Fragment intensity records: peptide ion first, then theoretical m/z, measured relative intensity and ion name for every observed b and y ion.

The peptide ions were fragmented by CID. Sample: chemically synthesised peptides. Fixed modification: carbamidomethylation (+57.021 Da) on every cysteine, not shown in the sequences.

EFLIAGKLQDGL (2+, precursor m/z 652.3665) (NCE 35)
801.446|100.00 "y8"
730.409|81.98 "y7"
914.531|33.01 "y9"
574.324|29.00 "b5"
586.819|26.00 "b11++"
390.202|22.00 "b3"
503.286|18.01 "b4"
1000.583|17.00 "b9"
277.118|10.00 "b2"
1027.615|10.00 "y10"
587.845|9.00 "y11++"
545.293|8.00 "y5"
558.308|8.00 "b10++"
631.345|8.00 "b6"
673.388|7.00 "y6"
304.150|6.00 "y3"
514.311|6.00 "y10++"
872.524|6.00 "b8"
759.440|5.00 "b7"
432.209|4.00 "y4"
457.769|4.00 "y9++"
1115.609|3.00 "b10"
500.795|2.00 "b9++"
1172.631|2.00 "b11"

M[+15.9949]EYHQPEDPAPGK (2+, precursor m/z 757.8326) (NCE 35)
1046.388|100.00 "b8"
469.277|77.00 "y5"
301.187|40.99 "y3"
810.399|33.01 "y8"
705.266|31.01 "b5"
1214.478|25.00 "b10"
577.208|7.00 "b4"
619.794|6.00 "y11++"
931.361|6.00 "b7"
1075.517|6.00 "y10"
584.304|5.00 "y6"
440.149|4.00 "b3"
938.458|4.00 "y9"
607.743|2.00 "b10++"
1238.580|2.00 "y11"
372.224|1.00 "y4"
538.262|1.00 "y10++"

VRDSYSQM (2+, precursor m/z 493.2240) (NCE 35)
836.390|100.00 "b7"
621.299|56.01 "b5"
418.698|45.00 "b7++"
708.331|37.99 "b6"
365.149|18.99 "y3"
150.058|18.01 "y1"
278.117|11.00 "y2"
730.271|8.00 "y6"
256.177|7.00 "b2"
458.236|7.00 "b4"
354.669|5.00 "b6++"
443.690|4.00 "y7++"
528.212|3.00 "y4"
371.204|2.00 "b3"
615.244|1.00 "y5"

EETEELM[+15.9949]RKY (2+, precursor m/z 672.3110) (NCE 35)
543.268|100.00 "y8++"
581.774|72.22 "b9++"
726.397|47.22 "y5"
607.790|44.43 "y9++"
855.439|44.43 "y6"
613.313|38.89 "y4"
466.277|30.57 "y3"
360.140|25.00 "b3"
259.092|16.66 "b2"
310.176|16.66 "y2"
1085.530|16.66 "y8"
428.223|13.89 "y6++"
618.225|13.89 "b5"
984.482|13.89 "y7"
1034.446|13.89 "b8"
489.183|8.33 "b4"
492.745|8.33 "y7++"
731.309|5.55 "b6"
878.345|2.78 "b7"
1162.541|2.78 "b9"

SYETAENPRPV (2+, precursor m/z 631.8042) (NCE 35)
468.293|100.00 "y4"
1048.469|64.01 "b9"
582.336|50.00 "y5"
711.378|49.00 "y6"
795.316|33.01 "b7"
883.463|32.01 "y8"
215.139|30.00 "y2"
782.416|21.00 "y7"
681.273|20.00 "b6"
552.230|17.00 "b5"
506.757|15.00 "y9++"
1012.506|14.00 "y9"
251.103|13.00 "b2"
481.193|10.00 "b4"
380.145|9.00 "b3"
524.738|7.00 "b9++"
371.240|6.00 "y3"
573.265|3.00 "b10++"
892.368|3.00 "b8"

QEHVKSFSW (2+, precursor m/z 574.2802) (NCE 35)
445.730|100.00 "y7++"
654.325|50.00 "y5"
890.452|50.00 "y7"
292.129|25.00 "y2"

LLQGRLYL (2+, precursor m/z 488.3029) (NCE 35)
422.756|100.00 "b7++"
749.430|62.01 "y6"
375.219|54.98 "y6++"
431.761|33.01 "y7++"
844.504|29.00 "b7"
621.372|27.00 "y5"
227.175|25.00 "b2"
355.234|12.00 "b3"
295.165|9.00 "y2"
681.441|9.00 "b6"
408.249|4.00 "y3"
862.515|4.00 "y7"
341.224|3.00 "b6++"
568.357|3.00 "b5"
284.682|2.00 "b5++"
311.190|2.00 "y5++"
412.255|2.00 "b4"

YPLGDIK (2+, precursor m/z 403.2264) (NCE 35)
546.256|100.00 "b5"
260.197|81.01 "y2"
321.695|32.01 "y6++"
545.329|28.00 "y5"
261.123|21.00 "b2"
642.382|20.00 "y6"
432.245|8.00 "y4"
147.113|6.00 "y1"
374.207|4.00 "b3"
375.224|2.00 "y3"
659.340|2.00 "b6"
273.168|1.00 "y5++"

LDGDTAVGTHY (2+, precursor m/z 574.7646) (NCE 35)
477.209|100.00 "y4"
920.411|60.01 "y9"
647.315|37.01 "y6"
748.362|34.01 "y7"
672.320|33.01 "b7"
484.228|32.01 "b10++"
401.167|24.00 "b4"
229.118|23.00 "b2"
319.140|15.00 "y2"
1035.438|13.00 "y10"
502.214|10.00 "b5"
420.188|8.00 "y3"
863.389|5.00 "y8"
967.448|5.00 "b10"
286.140|4.00 "b3"
830.389|3.00 "b9"
182.081|2.00 "y1"
288.642|2.00 "y5++"
460.709|2.00 "y9++"
518.223|2.00 "y10++"
729.341|2.00 "b8"